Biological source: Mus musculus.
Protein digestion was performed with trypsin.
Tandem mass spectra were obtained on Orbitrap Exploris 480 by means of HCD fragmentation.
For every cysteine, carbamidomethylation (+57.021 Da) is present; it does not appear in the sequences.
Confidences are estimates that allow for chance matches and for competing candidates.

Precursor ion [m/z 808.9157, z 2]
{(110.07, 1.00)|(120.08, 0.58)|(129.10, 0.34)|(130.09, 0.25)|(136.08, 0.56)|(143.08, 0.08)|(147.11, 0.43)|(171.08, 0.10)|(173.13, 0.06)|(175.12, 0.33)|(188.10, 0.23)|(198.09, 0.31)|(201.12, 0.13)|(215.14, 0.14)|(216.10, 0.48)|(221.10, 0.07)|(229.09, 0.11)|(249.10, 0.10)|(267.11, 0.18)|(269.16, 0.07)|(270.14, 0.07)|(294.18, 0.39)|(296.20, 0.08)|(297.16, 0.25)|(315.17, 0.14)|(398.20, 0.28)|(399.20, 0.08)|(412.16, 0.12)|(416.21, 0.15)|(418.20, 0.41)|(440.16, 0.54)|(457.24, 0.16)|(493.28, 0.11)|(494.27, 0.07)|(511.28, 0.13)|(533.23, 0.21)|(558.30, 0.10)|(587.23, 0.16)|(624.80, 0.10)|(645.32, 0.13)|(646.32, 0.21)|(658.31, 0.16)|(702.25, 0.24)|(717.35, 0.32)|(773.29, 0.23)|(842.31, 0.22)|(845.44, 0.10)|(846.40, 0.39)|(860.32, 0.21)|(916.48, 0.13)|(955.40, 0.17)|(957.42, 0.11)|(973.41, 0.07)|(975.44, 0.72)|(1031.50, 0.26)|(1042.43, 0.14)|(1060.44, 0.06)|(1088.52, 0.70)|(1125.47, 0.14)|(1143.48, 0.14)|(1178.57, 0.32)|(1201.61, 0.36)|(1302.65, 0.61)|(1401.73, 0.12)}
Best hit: NTVTLLEEALDQDR (fairly confident, 90%)
Mods: none | Formula: C67H113N19O27 | Theoretical neutral mass: 1615.8053 Da | Bond coverage: 11 of 13 | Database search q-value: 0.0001 | Protein match: Arf-GAP with SH3 domain, ANK repeat and PH domain-containing protein 1 (Asap1, Q9QWY8) | Position in protein: 55-68 | Neutral mass: 1615.817 Da
Peak labels: {"173.13": "int(TV-CO)", "175.12": "y1+", "188.10": "a2+", "198.09": "b2-H2O+", "201.12": "int(TV)", "215.14": "int(TL)", "216.10": "b2+", "297.16": "b3-H2O+", "315.17": "b3+", "398.20": "b4-H2O+", "416.21": "b4+", "418.20": "y3+", "511.28": "b5-H2O+", "533.23": "y4+", "646.32": "y5+", "717.35": "y6+", "846.40": "y7+", "957.42": "y8-H2O+", "975.44": "y8+", "1088.52": "y9+", "1201.61": "y10+", "1302.65": "y11+", "1401.73": "y12+"}